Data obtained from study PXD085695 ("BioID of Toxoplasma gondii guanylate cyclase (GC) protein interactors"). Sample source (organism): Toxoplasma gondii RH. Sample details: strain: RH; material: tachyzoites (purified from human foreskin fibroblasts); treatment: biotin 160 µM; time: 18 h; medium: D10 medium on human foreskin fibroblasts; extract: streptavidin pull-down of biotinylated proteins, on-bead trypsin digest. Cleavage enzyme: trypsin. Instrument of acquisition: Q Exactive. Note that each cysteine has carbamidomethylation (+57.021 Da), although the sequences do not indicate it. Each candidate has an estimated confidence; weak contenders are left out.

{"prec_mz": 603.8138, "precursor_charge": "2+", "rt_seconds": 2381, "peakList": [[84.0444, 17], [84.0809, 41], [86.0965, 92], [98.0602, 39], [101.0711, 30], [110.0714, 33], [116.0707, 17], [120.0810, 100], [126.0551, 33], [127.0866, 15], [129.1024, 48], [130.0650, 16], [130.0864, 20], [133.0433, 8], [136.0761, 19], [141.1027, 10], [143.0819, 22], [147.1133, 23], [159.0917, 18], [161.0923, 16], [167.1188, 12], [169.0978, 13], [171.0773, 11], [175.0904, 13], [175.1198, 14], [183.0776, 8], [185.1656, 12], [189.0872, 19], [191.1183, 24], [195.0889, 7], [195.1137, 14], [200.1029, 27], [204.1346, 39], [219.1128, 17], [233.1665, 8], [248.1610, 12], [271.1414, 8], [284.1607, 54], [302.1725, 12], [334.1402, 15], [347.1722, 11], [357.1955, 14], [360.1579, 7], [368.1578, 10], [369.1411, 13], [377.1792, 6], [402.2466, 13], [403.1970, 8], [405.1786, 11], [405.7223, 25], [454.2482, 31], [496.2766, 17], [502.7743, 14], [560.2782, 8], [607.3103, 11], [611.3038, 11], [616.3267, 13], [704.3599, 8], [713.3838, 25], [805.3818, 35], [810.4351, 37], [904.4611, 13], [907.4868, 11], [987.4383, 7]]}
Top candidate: AMPPPPPTVDGK
Certainty: 99%
Alternative assignments: none close
Elemental formula: C54H87N13O16S
Matched intensity: 27%
Backbone bonds with an ion: 7 of 11
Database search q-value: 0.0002
Species: Toxoplasma gondii
Marked peaks: 129.1024: y1-H2O | 84.0809: imm(K-NH3) | 204.1346: y2 | 810.4351: y8 | 454.2482: y9 2+ | 405.7223: y8 2+ | 713.3838: y7 | 147.1133: y1 | 130.0864: y1-NH3 | 502.7743: y10 2+ | 357.1955: y7 2+ | 616.3267: y6 | 175.0904: a2 | 907.4868: y9